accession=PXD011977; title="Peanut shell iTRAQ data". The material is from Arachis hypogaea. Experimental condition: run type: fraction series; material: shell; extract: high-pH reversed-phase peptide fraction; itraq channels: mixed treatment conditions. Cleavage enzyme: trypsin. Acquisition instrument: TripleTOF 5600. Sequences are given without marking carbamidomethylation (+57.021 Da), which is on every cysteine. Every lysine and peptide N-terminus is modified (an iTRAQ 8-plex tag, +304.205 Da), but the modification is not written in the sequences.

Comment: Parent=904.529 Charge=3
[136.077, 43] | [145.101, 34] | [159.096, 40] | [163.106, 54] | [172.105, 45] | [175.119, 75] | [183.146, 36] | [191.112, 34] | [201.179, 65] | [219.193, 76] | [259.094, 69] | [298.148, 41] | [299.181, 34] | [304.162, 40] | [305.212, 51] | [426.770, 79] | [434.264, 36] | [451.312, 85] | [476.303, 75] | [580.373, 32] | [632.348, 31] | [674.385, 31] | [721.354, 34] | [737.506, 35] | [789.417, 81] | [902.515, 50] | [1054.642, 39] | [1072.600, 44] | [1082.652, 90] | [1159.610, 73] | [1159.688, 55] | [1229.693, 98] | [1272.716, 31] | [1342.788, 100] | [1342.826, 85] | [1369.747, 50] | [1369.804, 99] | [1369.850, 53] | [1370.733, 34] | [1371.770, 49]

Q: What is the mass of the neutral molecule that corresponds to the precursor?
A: 2710.565 Da, the result of (m/z minus 1.00728) times 3.

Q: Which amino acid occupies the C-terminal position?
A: Arginine [R].

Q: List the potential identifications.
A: KDVMFLPISGLIGTNLQTR
How sure: 0.99

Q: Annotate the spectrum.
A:
175.119,y1
305.212,tag ion
426.770,b2²⁺
476.303,b3²⁺
737.506,b1
789.417,y7
1054.642,a4
1072.600,y10
1082.652,b4
1229.693,b5
1272.716,y12
1342.788,b6

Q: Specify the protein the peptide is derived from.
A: Tr-type G domain-containing protein (Ahy_A03g010752, A0A445DNE3), residues 267 to 285 (shared; other genes: 1).

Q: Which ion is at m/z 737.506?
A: That peak, m/z 737.506, is b1: the first residue (K), charge 1+.

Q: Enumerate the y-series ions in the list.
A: y1, y7, y10 and y12.